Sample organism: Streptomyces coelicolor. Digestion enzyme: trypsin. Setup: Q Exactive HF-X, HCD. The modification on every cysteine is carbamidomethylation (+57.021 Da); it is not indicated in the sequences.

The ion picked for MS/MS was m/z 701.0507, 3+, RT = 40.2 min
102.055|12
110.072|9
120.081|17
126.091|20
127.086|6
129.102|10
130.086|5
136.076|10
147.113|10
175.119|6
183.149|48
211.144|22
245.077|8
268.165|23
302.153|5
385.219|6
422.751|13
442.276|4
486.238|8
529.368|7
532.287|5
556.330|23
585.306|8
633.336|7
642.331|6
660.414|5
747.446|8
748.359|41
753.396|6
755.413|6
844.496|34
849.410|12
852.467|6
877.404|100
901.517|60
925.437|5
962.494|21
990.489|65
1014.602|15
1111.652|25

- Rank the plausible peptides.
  {"RVEFTDELPLGPSMK[Acetyl]VLK": "very strong, 99%"}

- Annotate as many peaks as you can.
  - Imm-E, 102.055
- b2-NH3^2, 120.081
- Imm-K(ac)-NH3, 126.091
- y1-H2O, 129.102
- y1-NH3, 130.086
- y1, 147.113
- int(LP-CO), 183.149
- int(LP), 211.144
- int(DE), 245.077
- int(PLG), 268.165
- int(MK[Acetyl]), 302.153
- b3, 385.219
- y7^2, 422.751
- int(PSMK[Acetyl]), 486.238
- y4, 529.368
- b4, 532.287
- y10^2, 556.330
- int(PSMK[Acetyl]V), 585.306
- b5, 633.336
- y5, 660.414
- y6, 747.446
- b6, 748.359
- y7, 844.496
- a7, 849.410
- b7, 877.404
- y8, 901.517
- a8, 962.494
- b8, 990.489
- y9, 1014.602
- y10, 1111.652

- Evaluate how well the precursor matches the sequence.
  Theory gives m/z 701.0502; the error is then +0.6 ppm.